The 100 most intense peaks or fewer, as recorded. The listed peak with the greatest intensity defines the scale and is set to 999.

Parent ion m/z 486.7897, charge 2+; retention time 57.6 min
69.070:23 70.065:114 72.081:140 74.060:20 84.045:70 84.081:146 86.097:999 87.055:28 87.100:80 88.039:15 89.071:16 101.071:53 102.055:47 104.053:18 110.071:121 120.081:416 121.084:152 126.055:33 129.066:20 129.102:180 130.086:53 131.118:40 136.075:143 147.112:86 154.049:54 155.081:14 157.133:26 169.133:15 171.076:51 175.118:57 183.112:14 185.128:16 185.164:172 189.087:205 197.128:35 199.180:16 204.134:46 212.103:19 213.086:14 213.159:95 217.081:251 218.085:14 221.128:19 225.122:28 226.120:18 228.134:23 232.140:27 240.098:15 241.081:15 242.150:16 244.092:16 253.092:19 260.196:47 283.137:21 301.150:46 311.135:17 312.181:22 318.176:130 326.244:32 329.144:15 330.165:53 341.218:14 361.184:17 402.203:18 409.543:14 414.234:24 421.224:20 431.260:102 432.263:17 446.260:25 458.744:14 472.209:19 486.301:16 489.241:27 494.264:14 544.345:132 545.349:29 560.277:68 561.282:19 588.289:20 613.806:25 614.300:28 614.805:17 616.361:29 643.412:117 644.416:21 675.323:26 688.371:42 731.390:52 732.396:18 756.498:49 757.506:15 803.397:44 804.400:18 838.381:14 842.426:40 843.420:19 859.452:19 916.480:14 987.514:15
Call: SEIVIINGK
Conf.: confident, 99%
Formula: C43H77N11O14
Precursor mass error: -0.3 ppm
Explained intensity: 58%
Cleavages seen: 7 of 8
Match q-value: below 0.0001
Precursor neutral mass: 971.565 Da
Matched peaks: 147.112 y1, 204.134 y2, 318.176 y3, 431.260 y4, 544.345 y5, 643.412 y6, 756.498 y7, 217.081 b2, 330.165 b3, 129.102 y1-H2O, 130.086 y1-NH3, 301.150 y3-NH3, 414.234 y4-NH3, 189.087 a2, 185.164 IV-CO internal, 213.159 IV internal, 228.134 IN internal, 326.244 IVI internal, 341.218 IIN internal, 72.081 immonium V, 84.045 immonium E-H2O, 84.081 immonium K-NH3, 86.097 immonium L/I, 87.055 immonium N, 102.055 immonium E, 87.100 immonium L/I 13C, 218.085 b2 13C, 432.263 y4 13C, 545.349 y5 13C, 644.416 y6 13C, 757.506 y7 13C

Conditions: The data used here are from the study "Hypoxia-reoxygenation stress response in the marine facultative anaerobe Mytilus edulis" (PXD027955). The sample was obtained from Mytilus edulis. Experimental condition: material: digestive gland mitochondria; extract: phosphoprotein enrichment; treatment: normoxic control. The protease used was trypsin. Acquisition was done on Q Exactive.